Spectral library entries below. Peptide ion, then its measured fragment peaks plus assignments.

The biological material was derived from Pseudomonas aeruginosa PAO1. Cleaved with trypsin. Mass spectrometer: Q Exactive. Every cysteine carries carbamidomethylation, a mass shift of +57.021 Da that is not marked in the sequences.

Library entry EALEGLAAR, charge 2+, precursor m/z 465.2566
155.08 : 121
156.10 : 14
157.13 : 63 <AL-CO internal>
158.09 : 68 <y1-NH3>
169.10 : 13
171.11 : 52 <GL internal>
173.09 : 261 <a2>
175.12 : 324 <y1>
183.08 : 149 <b2-H2O>
183.11 : 21
183.97 : 14
185.13 : 29 <AL internal>
197.13 : 18
201.09 : 257 <b2>
201.12 : 368
207.11 : 27
214.12 : 27
215.14 : 102 <LE-CO internal>
229.12 : 40
230.08 : 17
242.15 : 67 <GLA internal>
243.13 : 141 <LE internal>
246.16 : 119 <y2>
268.16 : 77
280.11 : 71
282.15 : 19
296.16 : 81 <b3-H2O>
300.16 : 129
314.17 : 30 <b3>
317.19 : 253 <y3>
321.16 : 26
338.18 : 94
385.15 : 24
395.17 : 24
430.28 : 113 <y4>
437.25 : 21
467.22 : 21
482.23 : 23 <b5-H2O>
487.30 : 999 <y5>
507.27 : 59
508.28 : 34
532.28 : 28
555.32 : 19
587.31 : 29
598.33 : 151 <y6-H2O>
603.31 : 70
616.34 : 759 <y6>
620.26 : 21
622.30 : 89
630.29 : 54
701.32 : 224
716.39 : 57
729.42 : 238 <y7>
800.46 : 21 <y8>
801.47 : 26
817.44 : 62
Chance of being right: 0.99

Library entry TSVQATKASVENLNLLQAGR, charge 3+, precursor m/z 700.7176
161.09 : 176 <a2>
171.08 : 95 <b2-H2O>
175.12 : 408 <y1>
189.09 : 399 <b2>
200.14 : 154 <KA internal>
215.14 : 999
228.13 : 191 <VQ internal>
232.14 : 113 <y2>
243.13 : 205
244.09 : 109 <EN internal>
258.12 : 116
269.09 : 104
270.14 : 401 <b3-H2O>
287.10 : 409
303.18 : 166 <y3>
358.17 : 177
386.16 : 142
431.23 : 196 <y4>
544.32 : 801 <y5>
549.30 : 235
608.30 : 159
628.31 : 195
657.40 : 494 <y6>
726.45 : 223
727.45 : 250
771.44 : 606 <y7>
884.54 : 353 <y8>
898.98 : 169
998.58 : 358 <y9>
1371.67 : 195
Chance of being right: 0.99

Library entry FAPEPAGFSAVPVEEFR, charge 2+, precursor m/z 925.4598
158.09 : 20 <y1-NH3>
169.10 : 135 <AP internal>
175.12 : 55 <y1>
191.12 : 55 <a2>
197.13 : 24 <VP internal>
199.11 : 278 <PE-CO internal>
219.11 : 33 <b2>
226.12 : 174 <PAG internal>
227.08 : 39
227.10 : 519 <PE internal>
268.12 : 27
298.14 : 40 <APE internal>
316.17 : 27 <b3>
322.19 : 181 <y2>
324.15 : 86 <PEP internal>
345.16 : 27
345.19 : 195
366.18 : 46
371.23 : 33
373.19 : 160 <PAGF internal>
395.19 : 87 <APEP internal>
445.21 : 35 <b4>
451.23 : 40 <y3>
452.22 : 33
480.84 : 29
513.24 : 51
531.25 : 56 <PAGFSA internal>
580.28 : 30 <y4>
599.28 : 101 <PEPAGF internal>
630.33 : 166
660.30 : 37
694.35 : 36 <y13-H2O^2>
703.36 : 341 <y13^2>
703.86 : 390 <y13^2 13C>
757.35 : 40
759.36 : 94 <y6-NH3>
776.26 : 47
776.39 : 999 <y6>
807.40 : 43 <y15-H2O^2>
816.40 : 50 <y15^2>
846.90 : 42
875.46 : 193 <y7>
946.48 : 177 <y8>
947.50 : 113
1033.52 : 477 <y9>
1180.59 : 166 <y10>
1237.62 : 441 <y11>
1252.60 : 105
1308.65 : 169 <y12>
1405.71 : 982 <y13>
1534.74 : 48 <y14>
1632.81 : 45
Chance of being right: 0.99

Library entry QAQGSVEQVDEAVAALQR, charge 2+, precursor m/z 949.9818
170.09 : 284
175.12 : 186 <y1>
218.10 : 360
246.09 : 401
267.57 : 199
311.14 : 404 <b3-NH3>
359.17 : 289
368.15 : 278 <b4-NH3>
369.70 : 231
416.26 : 221 <y3>
437.18 : 384
455.19 : 402 <b5-NH3>
558.34 : 406 <y5>
728.44 : 366 <y7>
736.81 : 274
738.39 : 837
848.92 : 422
857.48 : 380 <y8>
940.98 : 353 <p-H2O^2>
941.47 : 731 <p-NH3^2>
972.51 : 812 <y9>
1199.66 : 383 <y11>
1200.63 : 404
1328.69 : 999 <y12>
1571.81 : 386 <y15>
Chance of being right: 0.99

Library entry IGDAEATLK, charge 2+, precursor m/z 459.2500
155.08 : 162
157.13 : 174
158.09 : 35
159.08 : 40
171.11 : 172 <b2>
173.09 : 37
175.12 : 163
185.13 : 35
187.14 : 807
197.13 : 71
201.09 : 112
201.12 : 107
212.10 : 142
215.14 : 137
229.12 : 72
244.09 : 131 <GDA internal>
244.17 : 306
255.11 : 35
259.14 : 72
260.20 : 160 <y2>
262.14 : 76
276.17 : 103
286.14 : 127 <b3>
288.20 : 44
289.16 : 171
297.19 : 69
315.13 : 71
316.11 : 71 <DAE internal>
335.17 : 108
361.24 : 158 <y3>
397.21 : 40
412.85 : 68
414.27 : 41 <y4-H2O>
430.71 : 131
432.28 : 217 <y4>
444.17 : 67
453.21 : 40
464.22 : 99
470.19 : 37
525.28 : 76
527.21 : 113
530.31 : 40
531.30 : 90
545.22 : 115
561.32 : 124 <y5>
562.26 : 179
589.33 : 123
593.26 : 110
632.36 : 201 <y6>
640.29 : 43 <b7-H2O>
654.34 : 120
675.35 : 92
686.35 : 40
690.37 : 128
703.37 : 644
706.35 : 38
714.36 : 40
730.38 : 105
731.39 : 228
747.39 : 303 <y7>
763.36 : 302
769.37 : 41
786.40 : 99 <y8-H2O>
804.41 : 999 <y8>
Chance of being right: 0.99